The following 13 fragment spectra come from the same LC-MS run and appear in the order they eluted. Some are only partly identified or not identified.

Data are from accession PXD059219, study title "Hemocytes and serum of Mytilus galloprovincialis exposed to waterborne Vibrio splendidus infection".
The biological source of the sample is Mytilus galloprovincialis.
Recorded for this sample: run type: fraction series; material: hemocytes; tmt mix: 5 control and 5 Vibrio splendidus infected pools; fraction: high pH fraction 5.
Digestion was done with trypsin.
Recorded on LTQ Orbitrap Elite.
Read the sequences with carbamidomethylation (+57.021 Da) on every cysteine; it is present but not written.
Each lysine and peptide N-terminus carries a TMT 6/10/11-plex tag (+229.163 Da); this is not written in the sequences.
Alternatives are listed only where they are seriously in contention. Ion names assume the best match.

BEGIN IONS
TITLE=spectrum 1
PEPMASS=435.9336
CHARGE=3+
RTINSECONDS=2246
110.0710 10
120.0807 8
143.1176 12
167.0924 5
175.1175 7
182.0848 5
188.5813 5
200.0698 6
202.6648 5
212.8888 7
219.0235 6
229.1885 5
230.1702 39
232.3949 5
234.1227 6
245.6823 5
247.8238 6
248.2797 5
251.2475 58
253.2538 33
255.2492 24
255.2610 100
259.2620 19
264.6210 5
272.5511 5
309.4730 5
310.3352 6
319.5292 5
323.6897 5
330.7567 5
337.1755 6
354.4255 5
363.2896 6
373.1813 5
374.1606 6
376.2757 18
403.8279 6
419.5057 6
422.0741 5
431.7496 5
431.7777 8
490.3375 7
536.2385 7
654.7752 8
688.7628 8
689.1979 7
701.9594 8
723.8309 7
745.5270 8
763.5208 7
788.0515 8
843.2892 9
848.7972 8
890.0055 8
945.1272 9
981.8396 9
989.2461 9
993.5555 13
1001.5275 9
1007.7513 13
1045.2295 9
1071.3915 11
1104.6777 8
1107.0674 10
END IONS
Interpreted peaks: no ion series assigned
Candidates, best first: no reliable match
Neutral mass: 1304.779 Da

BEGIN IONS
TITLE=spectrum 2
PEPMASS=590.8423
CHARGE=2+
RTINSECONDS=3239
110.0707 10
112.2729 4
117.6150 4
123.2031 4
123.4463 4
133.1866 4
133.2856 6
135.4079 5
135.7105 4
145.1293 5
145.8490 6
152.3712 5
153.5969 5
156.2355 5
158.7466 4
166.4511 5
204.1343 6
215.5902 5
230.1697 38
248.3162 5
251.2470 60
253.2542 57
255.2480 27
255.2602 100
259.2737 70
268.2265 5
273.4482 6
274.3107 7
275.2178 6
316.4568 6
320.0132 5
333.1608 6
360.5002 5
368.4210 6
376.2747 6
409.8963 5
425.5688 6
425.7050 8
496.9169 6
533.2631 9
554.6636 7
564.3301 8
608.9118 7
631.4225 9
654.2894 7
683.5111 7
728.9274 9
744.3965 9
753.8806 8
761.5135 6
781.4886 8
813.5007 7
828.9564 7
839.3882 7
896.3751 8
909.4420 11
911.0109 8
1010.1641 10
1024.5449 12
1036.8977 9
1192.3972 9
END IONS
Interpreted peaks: no ion series assigned
Candidates, best first: not identified
Neutral mass: 1179.670 Da

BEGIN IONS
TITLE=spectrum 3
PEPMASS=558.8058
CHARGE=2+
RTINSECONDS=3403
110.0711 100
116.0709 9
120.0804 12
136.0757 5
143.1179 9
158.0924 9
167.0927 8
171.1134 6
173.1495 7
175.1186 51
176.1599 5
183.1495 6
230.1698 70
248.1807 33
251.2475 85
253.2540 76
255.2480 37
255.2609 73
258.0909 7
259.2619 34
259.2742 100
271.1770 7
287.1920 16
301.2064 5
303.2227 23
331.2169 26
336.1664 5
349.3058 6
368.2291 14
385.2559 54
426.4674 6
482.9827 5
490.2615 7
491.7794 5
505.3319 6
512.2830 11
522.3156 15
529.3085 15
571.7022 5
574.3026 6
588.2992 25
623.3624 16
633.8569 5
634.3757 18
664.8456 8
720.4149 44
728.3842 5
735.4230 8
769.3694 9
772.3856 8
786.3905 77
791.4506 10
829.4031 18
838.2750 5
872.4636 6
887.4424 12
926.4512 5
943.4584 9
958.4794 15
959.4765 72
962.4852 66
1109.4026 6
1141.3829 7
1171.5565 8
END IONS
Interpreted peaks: 175.12 [y1]; 529.31 [y5]; 786.39 [y7]; 331.22 [b1]; 588.30 [b3]; 772.39 [b5]; 829.40 [b6]; 158.09 [y1-NH3]; 271.18 [y2-NH3]; 512.28 [y5-NH3]; 336.17 [y6-H2O 2+]; 769.37 [y7-NH3]; 303.22 [a1]; 230.17 [whole tag]
Candidates, best first:
* TPCPSGLR, likely, 65%
Neutral mass: 1115.597 Da

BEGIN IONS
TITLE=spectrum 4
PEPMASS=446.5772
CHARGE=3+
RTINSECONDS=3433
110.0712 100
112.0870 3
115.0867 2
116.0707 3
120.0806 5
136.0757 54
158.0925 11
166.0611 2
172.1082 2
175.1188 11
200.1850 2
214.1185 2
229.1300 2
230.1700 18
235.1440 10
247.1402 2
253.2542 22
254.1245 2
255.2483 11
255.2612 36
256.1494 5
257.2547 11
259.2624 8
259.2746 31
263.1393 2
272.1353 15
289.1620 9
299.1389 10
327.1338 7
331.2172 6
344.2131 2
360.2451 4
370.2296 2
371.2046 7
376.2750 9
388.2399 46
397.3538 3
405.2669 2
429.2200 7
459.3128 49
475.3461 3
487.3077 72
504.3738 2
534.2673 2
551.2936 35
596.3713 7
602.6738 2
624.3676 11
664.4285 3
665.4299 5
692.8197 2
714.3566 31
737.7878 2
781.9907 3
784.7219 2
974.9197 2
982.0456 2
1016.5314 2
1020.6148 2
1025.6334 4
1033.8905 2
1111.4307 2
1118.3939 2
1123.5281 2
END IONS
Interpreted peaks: 175.12 [y1]; 289.16 [y3]; 551.29 [y5]; 714.36 [y6]; 331.22 [b1]; 388.24 [b2]; 487.31 [b3]; 624.37 [b4]; 158.09 [y1-NH3]; 272.14 [y3-NH3]; 371.20 [y4-NH3]; 534.27 [y5-NH3]; 370.23 [b2-H2O]; 360.25 [a2]; 459.31 [a3]; 596.37 [a4]; 214.12 [internal-VGG]; 235.14 [internal-YV-CO]; 263.14 [internal-YV]; 299.14 [internal-YY-CO]; 327.13 [internal-YY]; 110.07 [Imm-H]; 112.09 [Imm-R-NH3]; 136.08 [Imm-Y]; 230.17 [whole tag]
Candidates, best first:
* TGVHYYVGGR, very likely, 90%
PTMs: only the fixed ones
Mass error: +0.5 ppm
Bond coverage: 7 of 9
Neutral mass: 1336.710 Da
Residues the ladder does not order: Y6-V7

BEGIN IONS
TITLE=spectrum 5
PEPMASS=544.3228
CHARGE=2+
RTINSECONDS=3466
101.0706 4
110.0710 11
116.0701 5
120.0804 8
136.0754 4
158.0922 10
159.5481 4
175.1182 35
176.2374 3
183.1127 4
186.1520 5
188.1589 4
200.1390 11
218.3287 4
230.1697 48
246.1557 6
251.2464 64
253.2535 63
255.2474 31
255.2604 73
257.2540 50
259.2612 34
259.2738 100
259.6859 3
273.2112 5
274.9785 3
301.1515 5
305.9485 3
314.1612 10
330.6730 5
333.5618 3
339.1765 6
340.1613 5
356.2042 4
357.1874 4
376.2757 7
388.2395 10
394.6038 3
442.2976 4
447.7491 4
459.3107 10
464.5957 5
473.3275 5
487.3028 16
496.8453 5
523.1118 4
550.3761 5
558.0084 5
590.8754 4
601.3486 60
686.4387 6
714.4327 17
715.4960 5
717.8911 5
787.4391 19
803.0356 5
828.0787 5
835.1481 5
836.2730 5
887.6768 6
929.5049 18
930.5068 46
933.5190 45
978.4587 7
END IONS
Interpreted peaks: 175.12 [y1]; 246.16 [y2]; 787.44 [y7]; 388.24 [b2]; 487.30 [b3]; 601.35 [b4]; 714.43 [b5]; 158.09 [y1-NH3]; 356.20 [y3-H2O]; 357.19 [y3-NH3]; 273.21 [a1]; 459.31 [a3]; 686.44 [a5]; 101.07 [Imm-Q]; 230.17 [whole tag]
Candidates, best first:
* ASVNIQAR, very likely, 90%
PTMs: only the fixed ones
Mass error: -3.5 ppm
Bond coverage: 7 of 7
Neutral mass: 1086.631 Da
Residues the ladder does not order: none

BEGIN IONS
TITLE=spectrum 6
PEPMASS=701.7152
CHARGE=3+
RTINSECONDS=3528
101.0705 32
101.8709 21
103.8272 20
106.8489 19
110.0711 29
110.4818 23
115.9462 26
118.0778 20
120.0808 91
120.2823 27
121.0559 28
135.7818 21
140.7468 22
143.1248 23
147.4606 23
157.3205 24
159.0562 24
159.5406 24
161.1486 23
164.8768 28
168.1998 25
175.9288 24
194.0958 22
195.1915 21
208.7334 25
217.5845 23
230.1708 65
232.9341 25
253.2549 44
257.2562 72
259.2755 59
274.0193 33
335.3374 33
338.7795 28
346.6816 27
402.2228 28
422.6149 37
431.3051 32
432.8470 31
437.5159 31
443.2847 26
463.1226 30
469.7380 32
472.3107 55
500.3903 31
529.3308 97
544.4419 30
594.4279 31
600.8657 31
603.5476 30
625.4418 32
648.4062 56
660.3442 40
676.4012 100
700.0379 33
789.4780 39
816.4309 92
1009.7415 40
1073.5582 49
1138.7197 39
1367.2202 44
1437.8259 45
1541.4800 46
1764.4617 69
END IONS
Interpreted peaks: no ion series assigned
Candidates, best first: unidentified
Neutral mass: 2102.124 Da

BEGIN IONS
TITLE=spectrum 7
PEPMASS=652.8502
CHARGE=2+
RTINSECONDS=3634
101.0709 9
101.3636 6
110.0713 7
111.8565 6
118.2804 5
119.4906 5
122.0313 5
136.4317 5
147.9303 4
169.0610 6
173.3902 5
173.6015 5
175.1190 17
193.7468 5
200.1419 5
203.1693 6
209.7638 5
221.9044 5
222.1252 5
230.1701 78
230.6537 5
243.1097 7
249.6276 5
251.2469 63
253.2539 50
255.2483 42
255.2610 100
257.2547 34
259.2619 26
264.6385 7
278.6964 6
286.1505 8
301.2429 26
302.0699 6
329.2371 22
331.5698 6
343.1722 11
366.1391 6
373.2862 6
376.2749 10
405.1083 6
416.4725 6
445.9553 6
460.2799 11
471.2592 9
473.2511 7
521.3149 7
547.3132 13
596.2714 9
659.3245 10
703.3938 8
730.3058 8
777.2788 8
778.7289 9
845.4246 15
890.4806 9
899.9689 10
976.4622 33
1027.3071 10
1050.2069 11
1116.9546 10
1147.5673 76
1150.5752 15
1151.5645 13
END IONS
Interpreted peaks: 175.12 [y1]; 659.32 [y7]; 845.42 [y9]; 976.46 [y10]; 329.24 [b1]; 460.28 [b2]; 547.31 [b3]; 703.39 [b5]; 286.15 [y2-NH3]; 343.17 [y3-NH3]; 301.24 [a1]; 101.07 [Imm-Q]; 230.17 [whole tag]
Candidates, best first:
* VMSVGGQGGQR, likely, 80%
Neutral mass: 1303.686 Da

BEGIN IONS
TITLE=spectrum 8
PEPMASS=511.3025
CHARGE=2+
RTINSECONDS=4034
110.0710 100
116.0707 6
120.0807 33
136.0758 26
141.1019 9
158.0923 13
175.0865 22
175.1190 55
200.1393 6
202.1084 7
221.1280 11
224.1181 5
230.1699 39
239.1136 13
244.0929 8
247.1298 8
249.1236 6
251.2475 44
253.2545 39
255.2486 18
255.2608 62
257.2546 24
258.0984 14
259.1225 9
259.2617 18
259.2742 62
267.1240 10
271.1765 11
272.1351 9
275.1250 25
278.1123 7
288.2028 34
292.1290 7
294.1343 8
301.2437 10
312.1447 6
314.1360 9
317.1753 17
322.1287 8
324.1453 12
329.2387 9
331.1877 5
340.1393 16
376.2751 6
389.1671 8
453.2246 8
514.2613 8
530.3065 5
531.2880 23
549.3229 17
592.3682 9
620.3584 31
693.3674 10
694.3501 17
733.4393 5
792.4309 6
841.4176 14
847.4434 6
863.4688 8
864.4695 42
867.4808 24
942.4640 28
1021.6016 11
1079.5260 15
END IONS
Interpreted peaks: 175.12 [y1]; 530.31 [y5]; 693.37 [y6]; 329.24 [b1]; 549.32 [b3]; 620.36 [b4]; 733.44 [b5]; 158.09 [y1-NH3]; 272.14 [y2-NH3]; 301.24 [a1]; 592.37 [a4]; 1021.60 [precursor]; 136.08 [Imm-Y]; 230.17 [whole tag]
Candidates, best first:
* VYGAINR, very likely, 90%
PTMs: only the fixed ones
Mass error: -1.4 ppm
Bond coverage: 6 of 6
Neutral mass: 1020.590 Da
Residues the ladder does not order: none

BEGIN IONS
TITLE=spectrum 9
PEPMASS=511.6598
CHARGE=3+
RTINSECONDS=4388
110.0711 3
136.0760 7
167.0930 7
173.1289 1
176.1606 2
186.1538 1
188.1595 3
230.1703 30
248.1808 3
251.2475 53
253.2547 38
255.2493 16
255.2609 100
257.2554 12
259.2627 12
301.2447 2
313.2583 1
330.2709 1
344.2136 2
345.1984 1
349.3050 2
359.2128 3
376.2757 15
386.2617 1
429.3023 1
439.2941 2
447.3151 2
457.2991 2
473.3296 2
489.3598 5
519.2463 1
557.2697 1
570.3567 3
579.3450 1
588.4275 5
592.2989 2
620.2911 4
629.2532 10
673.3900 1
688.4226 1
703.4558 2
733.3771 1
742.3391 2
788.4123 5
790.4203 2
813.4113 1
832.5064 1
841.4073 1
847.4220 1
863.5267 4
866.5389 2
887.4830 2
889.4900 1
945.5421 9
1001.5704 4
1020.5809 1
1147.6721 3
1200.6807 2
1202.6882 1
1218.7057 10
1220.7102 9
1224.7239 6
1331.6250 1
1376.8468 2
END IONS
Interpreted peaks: 376.28 [y1]; 489.36 [y2]; 588.43 [y3]; 703.46 [y4]; 344.21 [b1]; 945.54 [b4]; 579.35 [b6 2+]; 230.17 [whole tag]
Candidates, best first:
* NKEDVLK, very likely, 90%
PTMs: only the fixed ones
Mass error: +2.2 ppm
Bond coverage: 5 of 6
Neutral mass: 1531.958 Da
Residues the ladder does not order: K2-E3

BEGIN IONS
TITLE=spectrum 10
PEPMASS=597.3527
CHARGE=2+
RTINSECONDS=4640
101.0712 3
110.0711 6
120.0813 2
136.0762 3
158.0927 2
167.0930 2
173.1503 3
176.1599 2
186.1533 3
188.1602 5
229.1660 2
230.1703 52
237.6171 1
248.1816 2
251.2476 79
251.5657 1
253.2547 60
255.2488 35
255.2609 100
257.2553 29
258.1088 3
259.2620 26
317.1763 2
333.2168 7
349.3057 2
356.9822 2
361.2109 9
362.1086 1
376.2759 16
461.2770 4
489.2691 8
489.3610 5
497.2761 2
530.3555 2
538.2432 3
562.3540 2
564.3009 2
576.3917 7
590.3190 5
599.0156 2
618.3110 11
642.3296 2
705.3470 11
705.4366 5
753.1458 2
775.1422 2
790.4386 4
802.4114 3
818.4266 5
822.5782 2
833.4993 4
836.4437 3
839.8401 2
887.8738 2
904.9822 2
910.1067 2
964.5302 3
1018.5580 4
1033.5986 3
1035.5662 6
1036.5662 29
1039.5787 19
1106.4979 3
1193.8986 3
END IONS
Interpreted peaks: no ion series assigned
Candidates, best first: unknown
Neutral mass: 1192.691 Da

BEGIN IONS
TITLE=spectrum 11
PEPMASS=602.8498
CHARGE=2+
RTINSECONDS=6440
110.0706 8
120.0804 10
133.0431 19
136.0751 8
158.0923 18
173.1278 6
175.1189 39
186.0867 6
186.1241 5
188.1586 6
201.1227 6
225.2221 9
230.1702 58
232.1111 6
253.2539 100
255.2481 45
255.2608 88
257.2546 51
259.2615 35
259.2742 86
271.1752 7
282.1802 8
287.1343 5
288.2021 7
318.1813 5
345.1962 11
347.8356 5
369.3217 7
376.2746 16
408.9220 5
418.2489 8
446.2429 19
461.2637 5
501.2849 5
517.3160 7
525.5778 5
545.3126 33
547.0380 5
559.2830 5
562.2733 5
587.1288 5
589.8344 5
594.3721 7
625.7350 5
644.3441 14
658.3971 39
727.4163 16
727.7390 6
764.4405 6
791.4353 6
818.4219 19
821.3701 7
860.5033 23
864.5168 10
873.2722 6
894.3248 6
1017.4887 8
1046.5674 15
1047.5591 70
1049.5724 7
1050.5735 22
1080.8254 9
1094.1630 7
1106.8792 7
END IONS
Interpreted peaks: 175.12 [y1]; 288.20 [y2]; 860.50 [y7]; 345.20 [b1]; 446.24 [b2]; 545.31 [b3]; 658.40 [b4]; 818.42 [b5]; 158.09 [y1-NH3]; 271.18 [y2-NH3]; 418.25 [a2]; 517.32 [a3]; 133.04 [Imm-C(cam)]; 230.17 [whole tag]
Candidates, best first:
* DTVLCVIR, very likely, 90%
PTMs: only the fixed ones
Mass error: +0.2 ppm
Bond coverage: 7 of 7
Neutral mass: 1203.685 Da
Residues the ladder does not order: none

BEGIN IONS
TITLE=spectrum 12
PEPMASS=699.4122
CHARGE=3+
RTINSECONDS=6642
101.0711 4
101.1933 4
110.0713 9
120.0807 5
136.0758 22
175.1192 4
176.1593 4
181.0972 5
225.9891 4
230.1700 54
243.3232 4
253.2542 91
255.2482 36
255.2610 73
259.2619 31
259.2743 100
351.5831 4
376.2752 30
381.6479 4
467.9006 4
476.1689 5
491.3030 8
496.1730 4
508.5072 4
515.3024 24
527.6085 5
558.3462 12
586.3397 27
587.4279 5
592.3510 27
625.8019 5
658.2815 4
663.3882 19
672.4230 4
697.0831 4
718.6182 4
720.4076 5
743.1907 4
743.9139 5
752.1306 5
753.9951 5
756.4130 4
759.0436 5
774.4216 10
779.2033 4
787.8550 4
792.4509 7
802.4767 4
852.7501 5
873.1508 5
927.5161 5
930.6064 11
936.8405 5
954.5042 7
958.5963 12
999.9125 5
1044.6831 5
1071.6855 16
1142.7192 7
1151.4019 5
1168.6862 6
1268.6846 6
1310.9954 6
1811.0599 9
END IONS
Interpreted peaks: 376.28 [y1]; 491.30 [y2]; 592.35 [y3]; 663.39 [y4]; 954.50 [y6]; 587.43 [b1]; 958.60 [b4]; 1071.69 [b5]; 1142.72 [b6]; 774.42 [y5-NH3]; 930.61 [a4]; 101.07 [Imm-Q]; 136.08 [Imm-Y]; 230.17 [whole tag]
Candidates, best first:
* KIEEIAYQATDK, near certain, 99%
PTMs: only the fixed ones
Mass error: +0.7 ppm
Bond coverage: 8 of 11
Neutral mass: 2095.215 Da
Residues the ladder does not order: I2-E4, Y7-Q8

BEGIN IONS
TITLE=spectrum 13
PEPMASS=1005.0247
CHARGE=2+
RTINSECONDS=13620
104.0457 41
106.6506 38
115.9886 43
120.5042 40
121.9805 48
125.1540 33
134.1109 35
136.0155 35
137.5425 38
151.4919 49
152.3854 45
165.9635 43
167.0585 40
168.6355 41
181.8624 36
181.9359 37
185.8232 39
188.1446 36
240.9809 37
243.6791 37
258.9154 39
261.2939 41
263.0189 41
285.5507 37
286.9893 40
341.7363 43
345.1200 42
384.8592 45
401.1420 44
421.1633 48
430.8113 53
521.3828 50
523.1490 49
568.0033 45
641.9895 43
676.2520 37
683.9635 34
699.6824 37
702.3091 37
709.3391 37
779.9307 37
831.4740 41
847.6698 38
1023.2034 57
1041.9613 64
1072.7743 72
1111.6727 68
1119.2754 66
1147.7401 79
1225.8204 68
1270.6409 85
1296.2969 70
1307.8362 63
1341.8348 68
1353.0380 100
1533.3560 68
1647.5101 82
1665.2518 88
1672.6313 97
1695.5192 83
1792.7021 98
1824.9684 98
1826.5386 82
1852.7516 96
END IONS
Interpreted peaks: no ion series assigned
Candidates, best first: no reliable match
Neutral mass: 2008.035 Da